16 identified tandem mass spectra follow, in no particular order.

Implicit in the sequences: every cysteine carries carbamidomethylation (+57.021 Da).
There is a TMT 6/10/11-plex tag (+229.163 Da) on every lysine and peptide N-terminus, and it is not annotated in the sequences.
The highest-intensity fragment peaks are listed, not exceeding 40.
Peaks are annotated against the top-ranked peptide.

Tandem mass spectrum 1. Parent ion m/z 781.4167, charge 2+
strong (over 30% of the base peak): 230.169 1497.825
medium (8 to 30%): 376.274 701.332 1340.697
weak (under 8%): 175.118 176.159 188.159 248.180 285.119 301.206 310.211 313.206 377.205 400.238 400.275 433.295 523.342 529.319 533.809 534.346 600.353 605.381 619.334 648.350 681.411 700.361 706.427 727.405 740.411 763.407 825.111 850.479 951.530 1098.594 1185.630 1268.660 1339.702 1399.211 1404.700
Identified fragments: y1 at 376.274, y2 at 433.295, y3 at 534.346, y4 at 605.381, y5 at 706.427, y7 at 850.479, y8 at 951.530, y9 at 1098.594, y10 at 1185.630, b1 at 377.205, b2-CH4SO at 400.238, b4-CH4SO at 648.350, tag ion at 230.169
Assignment: M(+15.99)SFTGSTATGK
Confidence in the match: 0.99
Not ruled out: nothing close
Share of listed intensity explained: 27%; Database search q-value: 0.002; Taxon: Nematostella vectensis; Residues whose order the peaks leave open: G5-S6

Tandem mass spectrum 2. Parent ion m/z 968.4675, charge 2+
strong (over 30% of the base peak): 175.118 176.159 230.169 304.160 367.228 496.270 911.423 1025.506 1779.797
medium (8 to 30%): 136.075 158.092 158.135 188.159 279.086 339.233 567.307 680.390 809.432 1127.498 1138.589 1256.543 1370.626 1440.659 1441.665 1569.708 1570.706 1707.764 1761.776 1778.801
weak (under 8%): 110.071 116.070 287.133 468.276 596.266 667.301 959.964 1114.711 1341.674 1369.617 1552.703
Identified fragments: y1 at 175.118, y2 at 304.160, y4 at 596.266, y5 at 667.301, y7 at 911.423, y9 at 1127.498, y10 at 1256.543, y11 at 1369.617, y12 at 1440.659, y13 at 1569.708, b1 at 367.228, b2 at 496.270, b3 at 567.307, b4 at 680.390, b5 at 809.432, b7 at 1025.506, b8 at 1138.589, y1-NH3 at 158.092, y2-NH3 at 287.133, a1 at 339.233, a2 at 468.276, immonium H at 110.071, immonium Y at 136.075, tag ion at 230.169
Assignment: HEAIETDIMAYEER
Confidence in the match: 0.99
Not ruled out: nothing close
Share of listed intensity explained: 67%; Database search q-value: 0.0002; Taxon: Nematostella vectensis; Residues whose order the peaks leave open: T6-D7, Y11-E12

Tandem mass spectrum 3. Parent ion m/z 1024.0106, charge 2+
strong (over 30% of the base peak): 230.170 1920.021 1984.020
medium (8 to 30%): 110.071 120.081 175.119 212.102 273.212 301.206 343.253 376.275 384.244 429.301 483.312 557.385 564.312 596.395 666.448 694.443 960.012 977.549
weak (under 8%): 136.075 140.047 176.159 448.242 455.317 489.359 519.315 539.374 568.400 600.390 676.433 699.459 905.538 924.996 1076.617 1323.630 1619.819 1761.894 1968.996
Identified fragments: y1 at 175.119, y4 at 564.312, b1 at 301.206, b2 at 448.242, y11-CH4SO at 1323.630, b2-CH4SO at 384.244, b3-CH4SO at 483.312, b4-CH4SO at 596.395, a1 at 273.212, a3 at 519.315, immonium F at 120.081, tag ion at 230.170
Assignment: AM(+15.99)VIM(+15.99)NSFVNDIFER
Confidence in the match: 0.90
Not ruled out: nothing close
Share of listed intensity explained: 33%; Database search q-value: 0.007; Taxon: Nematostella vectensis; Residues whose order the peaks leave open: V3-D11, I12-E14

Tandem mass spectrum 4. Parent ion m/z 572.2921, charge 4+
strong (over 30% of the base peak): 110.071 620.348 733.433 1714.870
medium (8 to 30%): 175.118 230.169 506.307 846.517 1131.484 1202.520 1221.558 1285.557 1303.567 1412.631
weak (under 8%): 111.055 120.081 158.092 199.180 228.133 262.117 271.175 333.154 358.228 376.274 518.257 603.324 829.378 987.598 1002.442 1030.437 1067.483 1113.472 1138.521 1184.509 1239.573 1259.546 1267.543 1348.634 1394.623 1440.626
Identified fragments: y1 at 175.118, y4 at 506.307, y5 at 620.348, y6 at 733.433, y7 at 846.517, b1 at 358.228, b2 at 518.257, b6 at 1030.437, b7 at 1131.484, b8 at 1202.520, b9 at 1303.567, b10 at 1440.626, y1-NH3 at 158.092, y2-NH3 at 271.175, y5-NH3 at 603.324, b5-CH4SO at 829.378, b7-CH4SO at 1067.483, b7-H2O at 1113.472, b8-CH4SO at 1138.521, b8-H2O at 1184.509, b9-CH4SO at 1239.573, b9-H2O at 1285.557, a6 at 1002.442, a10 at 1412.631, LN internal at 228.133, NF internal at 262.117, NFA internal at 333.154, immonium H at 110.071, immonium F at 120.081, tag ion at 230.169
Assignment: QCM(+15.99)NNHTATHILNFALR
Confidence in the match: 0.99
Not ruled out: nothing close
Share of listed intensity explained: 81%; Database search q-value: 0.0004; Taxon: Nematostella vectensis; Residues whose order the peaks leave open: M3-H6, F14-L16

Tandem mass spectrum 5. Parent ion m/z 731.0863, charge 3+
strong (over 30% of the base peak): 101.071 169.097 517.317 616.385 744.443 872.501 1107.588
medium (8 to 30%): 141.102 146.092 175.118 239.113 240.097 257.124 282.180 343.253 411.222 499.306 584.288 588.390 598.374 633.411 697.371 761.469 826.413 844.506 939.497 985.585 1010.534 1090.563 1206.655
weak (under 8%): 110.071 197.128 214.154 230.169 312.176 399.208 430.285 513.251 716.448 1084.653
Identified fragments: y1 at 175.118, y2 at 312.176, y3 at 399.208, y4 at 513.251, y5 at 584.288, y6 at 697.371, y7 at 826.413, y8 at 939.497, y9 at 1010.534, y10 at 1107.588, y11 at 1206.655, b1 at 343.253, b2 at 430.285, b3 at 517.317, b4 at 616.385, b5 at 744.443, b6 at 872.501, b7 at 985.585, b8 at 1084.653, y10-NH3 at 1090.563, b3-H2O at 499.306, b4-H2O at 598.374, a4 at 588.390, a5 at 716.448, a6 at 844.506, PA-CO internal at 141.102, PA internal at 169.097, VP internal at 197.128, QQ internal at 257.124, PAL internal at 282.180, PALE internal at 411.222, immonium Q at 101.071, immonium H at 110.071, tag ion at 230.169
Assignment: ISSVQQIVPALELANSHR
Confidence in the match: 0.99
Not ruled out: nothing close
Share of listed intensity explained: 93%; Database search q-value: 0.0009; Taxon: Nematostella vectensis; Residues whose order the peaks leave open: none

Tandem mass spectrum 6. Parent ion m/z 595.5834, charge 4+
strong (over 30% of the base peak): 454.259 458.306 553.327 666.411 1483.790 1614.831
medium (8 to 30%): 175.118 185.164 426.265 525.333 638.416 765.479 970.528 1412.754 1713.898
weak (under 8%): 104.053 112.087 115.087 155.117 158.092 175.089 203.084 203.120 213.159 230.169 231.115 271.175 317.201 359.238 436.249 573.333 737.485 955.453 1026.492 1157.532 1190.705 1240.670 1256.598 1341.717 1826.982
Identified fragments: y1 at 175.118, y3 at 359.238, y4 at 458.306, y5 at 573.333, y9 at 970.528, y11 at 1240.670, y12 at 1341.717, y13 at 1412.754, y14 at 1483.790, y15 at 1614.831, y16 at 1713.898, y17 at 1826.982, b1 at 317.201, b2 at 454.259, b3 at 553.327, b4 at 666.411, b5 at 765.479, y1-NH3 at 158.092, y2-NH3 at 271.175, b2-H2O at 436.249, a2 at 426.265, a3 at 525.333, a4 at 638.416, a5 at 737.485, MA-CO internal at 175.089, VI-CO internal at 185.164, MA internal at 203.084, VM-CO internal at 203.120, VI internal at 213.159, VM internal at 231.115, immonium M at 104.053, immonium R-NH3 at 112.087, tag ion at 230.169
Assignment: SHVIVMAATNRPNSVDVALR
Confidence in the match: 0.99
Not ruled out: nothing close
Share of listed intensity explained: 94%; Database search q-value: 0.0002; Taxon: Nematostella vectensis; Residues whose order the peaks leave open: N10-R11, P12-V15, A18-L19

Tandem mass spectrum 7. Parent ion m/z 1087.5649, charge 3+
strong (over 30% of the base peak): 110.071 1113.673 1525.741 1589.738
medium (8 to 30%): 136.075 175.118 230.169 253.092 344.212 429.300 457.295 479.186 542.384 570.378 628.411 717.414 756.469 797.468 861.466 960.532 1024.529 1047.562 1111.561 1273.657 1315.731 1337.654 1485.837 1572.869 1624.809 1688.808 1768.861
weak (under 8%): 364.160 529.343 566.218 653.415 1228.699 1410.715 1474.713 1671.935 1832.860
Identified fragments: y1 at 175.118, y4 at 529.343, y5 at 628.411, y6 at 756.469, y9 at 1113.673, y10 at 1228.699, y11 at 1315.731, y13 at 1485.837, y14 at 1572.869, y15 at 1671.935, b1 at 344.212, b2 at 457.295, b3 at 570.378, b4 at 717.414, b6 at 861.466, b7 at 1024.529, b8 at 1111.561, b10 at 1337.654, b11 at 1474.713, b12 at 1589.738, b13 at 1688.808, b15 at 1832.860, b4-CH4SO at 653.415, b6-CH4SO at 797.468, b7-CH4SO at 960.532, b8-CH4SO at 1047.562, b10-CH4SO at 1273.657, b11-CH4SO at 1410.715, b12-CH4SO at 1525.741, b13-CH4SO at 1624.809, b15-CH4SO at 1768.861, a2 at 429.300, a3 at 542.384, HD internal at 253.092, PEH internal at 364.160, PEHD internal at 479.186, immonium H at 110.071, immonium Y at 136.075, tag ion at 230.169
Assignment: NLIM(+15.99)SGYSPEHDVSGISDPFLQVQIIR
Confidence in the match: 0.99
Not ruled out: nothing close
Share of listed intensity explained: 99%; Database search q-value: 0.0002; Taxon: Nematostella vectensis; Residues whose order the peaks leave open: S5-G6, P9-E10, P19-L21, Q24-I26

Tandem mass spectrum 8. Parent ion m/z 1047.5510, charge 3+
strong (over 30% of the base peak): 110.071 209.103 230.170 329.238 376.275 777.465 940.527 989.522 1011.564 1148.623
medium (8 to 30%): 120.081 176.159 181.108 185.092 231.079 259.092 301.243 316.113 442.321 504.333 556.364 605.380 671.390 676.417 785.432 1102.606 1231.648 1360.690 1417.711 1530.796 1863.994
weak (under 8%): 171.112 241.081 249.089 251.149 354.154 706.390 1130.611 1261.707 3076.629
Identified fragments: y1 at 376.275, y2 at 504.333, y3 at 605.380, y4 at 676.417, y5 at 777.465, y6 at 940.527, y7 at 1011.564, y8 at 1148.623, y9 at 1261.707, b1 at 329.238, b2 at 442.321, b3 at 556.364, b4 at 671.390, b5 at 785.432, b7 at 989.522, b8 at 1102.606, b9 at 1231.648, b10 at 1360.690, b11 at 1417.711, b12 at 1530.796, y8-H2O at 1130.611, a1 at 301.243, GL internal at 171.112, HA-CO internal at 181.108, HA internal at 209.103, M(+15.99)T-H2O internal at 231.079, EE-H2O internal at 241.081, M(+15.99)T internal at 249.089, IH internal at 251.149, EE internal at 259.092, EEG internal at 316.113, immonium H at 110.071, immonium F at 120.081, tag ion at 230.170
Assignment: VINDNFGLEEGLM(+15.99)TTIHAYTATQK
Confidence in the match: 0.99
Not ruled out: nothing close
Share of listed intensity explained: 94%; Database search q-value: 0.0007; Taxon: Nematostella vectensis; Residues whose order the peaks leave open: F6-G7, M13-T15

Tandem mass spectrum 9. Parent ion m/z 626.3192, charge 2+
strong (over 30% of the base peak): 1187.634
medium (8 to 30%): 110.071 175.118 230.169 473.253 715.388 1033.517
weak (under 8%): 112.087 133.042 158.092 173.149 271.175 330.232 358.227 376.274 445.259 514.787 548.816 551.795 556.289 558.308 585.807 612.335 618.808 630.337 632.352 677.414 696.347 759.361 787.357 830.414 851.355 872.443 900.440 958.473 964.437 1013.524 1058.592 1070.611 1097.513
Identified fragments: y1 at 175.118, y5 at 632.352, b1 at 358.227, b2 at 473.253, b5 at 851.355, b6 at 964.437, y1-NH3 at 158.092, y2-NH3 at 271.175, y6-CH4SO at 715.388, y7-CH4SO at 830.414, b3-CH4SO at 556.289, b5-CH4SO at 787.357, b6-CH4SO at 900.440, b7-CH4SO at 1013.524, a1 at 330.232, a2 at 445.259, immonium R-NH3 at 112.087, immonium C(cam) at 133.042, tag ion at 230.169
Assignment: QDM(+15.99)ACLIR
Confidence in the match: 0.99
Not ruled out: nothing close
Share of listed intensity explained: 36%; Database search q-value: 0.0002; Residues whose order the peaks leave open: A4-C5

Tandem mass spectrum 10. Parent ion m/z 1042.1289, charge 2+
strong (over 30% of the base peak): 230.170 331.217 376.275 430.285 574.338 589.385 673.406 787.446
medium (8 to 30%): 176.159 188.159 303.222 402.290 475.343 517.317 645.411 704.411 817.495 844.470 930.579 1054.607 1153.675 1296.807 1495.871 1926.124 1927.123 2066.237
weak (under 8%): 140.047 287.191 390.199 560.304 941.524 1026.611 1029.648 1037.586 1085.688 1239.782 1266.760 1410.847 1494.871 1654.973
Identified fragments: y1 at 376.275, y2 at 475.343, y3 at 589.385, y4 at 704.411, y5 at 817.495, y6 at 930.579, y7 at 1029.648, y9 at 1239.782, y10 at 1296.807, y11 at 1410.847, b1 at 331.217, b2 at 430.285, b3 at 517.317, b4 at 574.338, b5 at 673.406, b6 at 787.446, b7 at 844.470, b8 at 941.524, b9 at 1054.607, b10 at 1153.675, b11 at 1266.760, b13 at 1494.871, b9-NH3 at 1037.586, a1 at 303.222, a2 at 402.290, a5 at 645.411, a9 at 1026.611, tag ion at 230.170
Assignment: TVSGVNGPLVILDNVK
Confidence in the match: 0.99
Not ruled out: nothing close
Share of listed intensity explained: 84%; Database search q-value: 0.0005; Taxon: Nematostella vectensis; Residues whose order the peaks leave open: none

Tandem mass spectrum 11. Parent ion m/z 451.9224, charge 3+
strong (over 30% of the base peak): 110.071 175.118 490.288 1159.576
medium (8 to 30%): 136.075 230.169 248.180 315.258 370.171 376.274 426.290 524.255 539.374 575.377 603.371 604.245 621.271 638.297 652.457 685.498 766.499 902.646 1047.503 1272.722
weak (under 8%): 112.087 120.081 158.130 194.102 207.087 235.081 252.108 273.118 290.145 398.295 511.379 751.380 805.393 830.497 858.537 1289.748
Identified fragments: y1 at 175.118, y2 at 290.145, y3++ at 194.102, y4 at 524.255, y5 at 638.297, y6 at 751.380, b2 at 490.288, b3 at 603.371, b5 at 830.497, y2-NH3 at 273.118, y3-NH3 at 370.171, y5-NH3 at 621.271, b2-CH4SO at 426.290, b3-CH4SO at 539.374, b4-CH4SO at 652.457, b5-CH4SO at 766.499, a1 at 315.258, a3 at 575.377, NH internal at 252.108, immonium H at 110.071, immonium R-NH3 at 112.087, tag ion at 230.169
Assignment: IM(+15.99)LINHPDR
Confidence in the match: 0.99
Not ruled out: nothing close
Share of listed intensity explained: 64%; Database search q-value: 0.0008; Taxon: Nematostella vectensis; Residues whose order the peaks leave open: I1-M2

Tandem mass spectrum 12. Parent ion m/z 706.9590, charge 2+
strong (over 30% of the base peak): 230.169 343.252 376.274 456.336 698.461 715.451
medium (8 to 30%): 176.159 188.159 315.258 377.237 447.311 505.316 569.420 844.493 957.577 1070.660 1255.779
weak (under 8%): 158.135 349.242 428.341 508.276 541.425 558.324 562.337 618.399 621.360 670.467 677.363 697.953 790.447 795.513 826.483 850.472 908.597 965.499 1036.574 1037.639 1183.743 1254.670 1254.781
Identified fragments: y1 at 376.274, y2 at 505.316, y3 at 618.399, y4 at 715.451, y5 at 844.493, y6 at 957.577, y7 at 1070.660, b1 at 343.252, b2 at 456.336, b3 at 569.420, b4 at 698.461, b5 at 795.513, b6 at 908.597, b7 at 1037.639, y5-H2O at 826.483, a1 at 315.258, a2 at 428.341, a3 at 541.425, a4 at 670.467, precursor-H2O++ at 697.953, tag ion at 230.169
Assignment: ILIEPIEK
Confidence in the match: 0.99
Not ruled out: nothing close
Share of listed intensity explained: 78%; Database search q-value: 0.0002; Residues whose order the peaks leave open: none

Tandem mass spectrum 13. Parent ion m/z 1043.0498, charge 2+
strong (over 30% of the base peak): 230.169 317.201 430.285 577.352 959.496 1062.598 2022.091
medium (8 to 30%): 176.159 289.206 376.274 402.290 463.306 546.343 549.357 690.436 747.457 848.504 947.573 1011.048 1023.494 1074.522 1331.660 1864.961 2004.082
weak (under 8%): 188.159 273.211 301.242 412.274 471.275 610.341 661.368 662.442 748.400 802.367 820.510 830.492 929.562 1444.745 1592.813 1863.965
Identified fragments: y1 at 376.274, y2 at 463.306, y3 at 610.341, y7 at 1023.494, b1 at 317.201, b2 at 430.285, b3 at 577.352, b4 at 690.436, b5 at 747.457, b6 at 848.504, b7 at 947.573, b8 at 1062.598, y3-CH4SO at 546.343, y4-CH4SO at 661.368, y5-CH4SO at 748.400, y7-CH4SO at 959.496, y8-CH4SO at 1074.522, y11-CH4SO at 1331.660, y12-CH4SO at 1444.745, b2-H2O at 412.274, b6-H2O at 830.492, b7-H2O at 929.562, a1 at 289.206, a2 at 402.290, a3 at 549.357, a4 at 662.442, a6 at 820.510, precursor-CH4SO++ at 1011.048, tag ion at 230.169
Assignment: SIFLGTVDPNSDM(+15.99)SK
Confidence in the match: 0.99
Not ruled out: nothing close
Share of listed intensity explained: 78%; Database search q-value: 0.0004; Taxon: Nematostella vectensis; Residues whose order the peaks leave open: P9-D12

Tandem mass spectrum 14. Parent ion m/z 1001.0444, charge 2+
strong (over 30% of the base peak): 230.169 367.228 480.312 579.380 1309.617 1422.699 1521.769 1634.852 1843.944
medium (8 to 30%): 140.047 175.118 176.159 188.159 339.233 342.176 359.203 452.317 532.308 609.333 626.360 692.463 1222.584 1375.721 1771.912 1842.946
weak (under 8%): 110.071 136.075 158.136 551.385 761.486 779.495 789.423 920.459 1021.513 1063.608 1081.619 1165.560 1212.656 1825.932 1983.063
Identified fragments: y1 at 175.118, y3 at 359.203, y6 at 626.360, y7 at 789.423, y8 at 920.459, y9 at 1021.513, y11 at 1165.560, y12 at 1222.584, y13 at 1309.617, y14 at 1422.699, y15 at 1521.769, y16 at 1634.852, b1 at 367.228, b2 at 480.312, b3 at 579.380, b4 at 692.463, b5 at 779.495, b9 at 1081.619, b10 at 1212.656, b11 at 1375.721, y3-NH3 at 342.176, y6-NH3 at 609.333, b5-H2O at 761.486, b9-H2O at 1063.608, b9-H2O++ at 532.308, a1 at 339.233, a2 at 452.317, a3 at 551.385, immonium H at 110.071, immonium Y at 136.075, tag ion at 230.169
Assignment: HIVLSGGSTMYPGLPSR
Confidence in the match: 0.99
Not ruled out: nothing close
Share of listed intensity explained: 85%; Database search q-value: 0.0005; Taxon: Nematostella vectensis; Residues whose order the peaks leave open: G7-S8, P12-L14, P15-S16

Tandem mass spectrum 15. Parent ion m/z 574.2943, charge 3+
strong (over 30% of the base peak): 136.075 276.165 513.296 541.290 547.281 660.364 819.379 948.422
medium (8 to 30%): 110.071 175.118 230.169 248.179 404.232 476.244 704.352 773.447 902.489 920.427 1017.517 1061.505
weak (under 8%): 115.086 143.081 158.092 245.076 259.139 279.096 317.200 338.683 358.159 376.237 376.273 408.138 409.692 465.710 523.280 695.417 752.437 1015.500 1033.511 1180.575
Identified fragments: y1 at 175.118, y2 at 276.165, y4 at 476.244, y5 at 547.281, y6 at 660.364, y7 at 773.447, y8 at 902.489, y9 at 1017.517, y10 at 1180.575, b1 at 317.200, b2 at 404.232, b3 at 541.290, b4 at 704.352, b5 at 819.379, b6 at 948.422, b7 at 1061.505, y1-NH3 at 158.092, y2-NH3 at 259.139, b3-H2O at 523.280, b6-H2O++ at 465.710, a2 at 376.237, a3 at 513.296, a6 at 920.427, a7 at 1033.511, AA-CO internal at 115.086, AA internal at 143.081, DE internal at 245.076, YD internal at 279.096, DEL internal at 358.159, YDE internal at 408.138, immonium H at 110.071, immonium Y at 136.075, tag ion at 230.169
Assignment: SSHYDELLAAETR
Confidence in the match: 0.99
Not ruled out: nothing close
Share of listed intensity explained: 94%; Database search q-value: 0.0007; Taxon: Nematostella vectensis; Residues whose order the peaks leave open: A10-E11

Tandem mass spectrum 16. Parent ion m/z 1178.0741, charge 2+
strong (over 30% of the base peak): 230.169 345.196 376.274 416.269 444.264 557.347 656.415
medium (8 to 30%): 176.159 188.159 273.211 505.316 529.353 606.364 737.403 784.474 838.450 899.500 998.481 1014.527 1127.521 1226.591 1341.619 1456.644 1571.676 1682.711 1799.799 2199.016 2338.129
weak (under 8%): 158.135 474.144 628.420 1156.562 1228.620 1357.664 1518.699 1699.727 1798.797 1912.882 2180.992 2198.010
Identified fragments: y1 at 376.274, y2 at 505.316, y3 at 606.364, y4 at 737.403, y5 at 838.450, y6 at 998.481, y7 at 1127.521, y8 at 1226.591, y9 at 1341.619, y10 at 1456.644, y11 at 1571.676, y12 at 1699.727, y13 at 1798.797, b1 at 345.196, b2 at 444.264, b3 at 557.347, b4 at 656.415, b5 at 784.474, b6 at 899.500, b7 at 1014.527, b9 at 1228.620, b10 at 1357.664, y12-NH3 at 1682.711, a2 at 416.269, a3 at 529.353, a4 at 628.420, QDDD internal at 474.144, tag ion at 230.169
Assignment: DVIVQDDDVECTMTEK
Confidence in the match: 0.99
Not ruled out: nothing close
Share of listed intensity explained: 87%; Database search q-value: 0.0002; Taxon: Nematostella vectensis; Residues whose order the peaks leave open: none

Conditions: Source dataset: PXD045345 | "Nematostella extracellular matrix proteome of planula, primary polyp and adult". Species sampled: Nematostella vectensis. Protease used: trypsin. Spectra were acquired on Q Exactive.